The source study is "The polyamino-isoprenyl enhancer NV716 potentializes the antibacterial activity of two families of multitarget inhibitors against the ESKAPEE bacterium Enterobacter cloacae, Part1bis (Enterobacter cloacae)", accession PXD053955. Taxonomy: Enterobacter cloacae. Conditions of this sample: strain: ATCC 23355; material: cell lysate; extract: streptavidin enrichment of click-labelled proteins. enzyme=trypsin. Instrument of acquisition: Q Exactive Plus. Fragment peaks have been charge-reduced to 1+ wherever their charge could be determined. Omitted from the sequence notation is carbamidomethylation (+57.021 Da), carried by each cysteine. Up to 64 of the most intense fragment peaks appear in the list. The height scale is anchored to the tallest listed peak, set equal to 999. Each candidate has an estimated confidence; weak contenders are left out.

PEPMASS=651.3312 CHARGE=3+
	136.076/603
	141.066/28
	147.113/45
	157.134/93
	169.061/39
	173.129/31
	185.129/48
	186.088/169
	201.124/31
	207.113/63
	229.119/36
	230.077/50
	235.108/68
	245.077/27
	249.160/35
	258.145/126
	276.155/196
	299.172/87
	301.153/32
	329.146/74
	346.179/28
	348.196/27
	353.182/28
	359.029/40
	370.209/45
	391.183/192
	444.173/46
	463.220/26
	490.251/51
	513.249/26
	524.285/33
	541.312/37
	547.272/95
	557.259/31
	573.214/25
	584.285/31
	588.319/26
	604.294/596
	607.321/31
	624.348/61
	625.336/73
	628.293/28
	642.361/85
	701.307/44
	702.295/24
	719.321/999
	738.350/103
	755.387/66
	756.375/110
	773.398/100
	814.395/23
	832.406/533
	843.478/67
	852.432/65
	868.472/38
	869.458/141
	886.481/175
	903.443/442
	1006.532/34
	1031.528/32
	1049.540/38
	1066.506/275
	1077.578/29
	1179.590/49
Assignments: immonium Y (136.076); y1 (147.113); GGA internal (186.088); y2-H2O (258.145); y2 (276.155); GGAI internal (299.172); GAIQ internal (370.209); b7-H2O (814.395); b7 (832.406); y16++ (869.458); b17++ (903.443); y9 (1006.532)
Likeliest peptide: DVPYQTKGGAIQMLSSEK
Match confidence: tentative
Alternative assignments: AINAALCEQFSQRSVEK via the M+1 peak, speculative
Observed mass: 1950.972 Da